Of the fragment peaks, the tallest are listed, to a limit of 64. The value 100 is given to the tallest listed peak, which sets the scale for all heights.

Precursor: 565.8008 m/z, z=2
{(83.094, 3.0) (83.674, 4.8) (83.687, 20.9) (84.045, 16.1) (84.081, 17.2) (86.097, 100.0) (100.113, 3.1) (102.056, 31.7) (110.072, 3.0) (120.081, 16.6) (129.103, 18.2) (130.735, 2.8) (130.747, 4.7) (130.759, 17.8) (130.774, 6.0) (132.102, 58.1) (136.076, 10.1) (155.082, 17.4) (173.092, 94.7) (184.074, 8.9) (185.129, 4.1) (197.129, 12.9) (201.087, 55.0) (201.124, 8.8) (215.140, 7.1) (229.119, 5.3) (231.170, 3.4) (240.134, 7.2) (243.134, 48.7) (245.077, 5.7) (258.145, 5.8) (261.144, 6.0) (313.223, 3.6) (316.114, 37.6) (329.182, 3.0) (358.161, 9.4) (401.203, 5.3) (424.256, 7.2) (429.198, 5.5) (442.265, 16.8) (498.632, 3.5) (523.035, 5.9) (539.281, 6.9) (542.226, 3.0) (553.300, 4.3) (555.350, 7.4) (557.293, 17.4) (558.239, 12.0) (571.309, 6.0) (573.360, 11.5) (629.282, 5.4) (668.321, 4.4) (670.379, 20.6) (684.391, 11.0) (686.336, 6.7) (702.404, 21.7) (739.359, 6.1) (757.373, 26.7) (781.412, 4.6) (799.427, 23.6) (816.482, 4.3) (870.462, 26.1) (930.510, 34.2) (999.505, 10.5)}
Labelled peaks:
* 132.102 = y1
* 261.144 = y2
* 573.360 = y5
* 702.404 = y6
* 930.510 = y8
* 201.087 = b2
* 316.114 = b3
* 429.198 = b4
* 558.239 = b5
* 686.336 = b6
* 757.373 = b7
* 870.462 = b8
* 999.505 = b9
* 243.134 = y2-H2O
* 555.350 = y5-H2O
* 684.391 = y6-H2O
* 668.321 = b6-H2O
* 739.359 = b7-H2O
* 173.092 = a2
* 401.203 = a4
* 557.293 = prec-NH3^2+
* 185.129 = AL internal
* 201.124 = DL-CO internal
* 229.119 = DL internal
* 240.134 = EK-H2O internal
* 245.077 = ED internal
* 258.145 = EK internal
* 313.223 = KAL internal
* 329.182 = EKA internal
* 358.161 = EDL internal
* 442.265 = LEKA internal
* 84.045 = imm E-H2O
* 84.081 = imm K-NH3
* 86.097 = imm L/I
* 102.056 = imm E
Potential peptides:
1. AEDLEKALEL: confident
Modified residues: none
Mass error: +0.3 ppm
Intensity explained: 74%
Backbone bonds with an ion: 8 of 9
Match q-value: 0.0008
Source protein: Nucleolin (NCL, P19338)
Position in protein: 357-366
Neutral mass: 1129.587 Da

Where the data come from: The sample under study is from Homo sapiens. The spectra come from peptides that were not subjected to protease digestion. Instrument for these spectra: Q Exactive HF.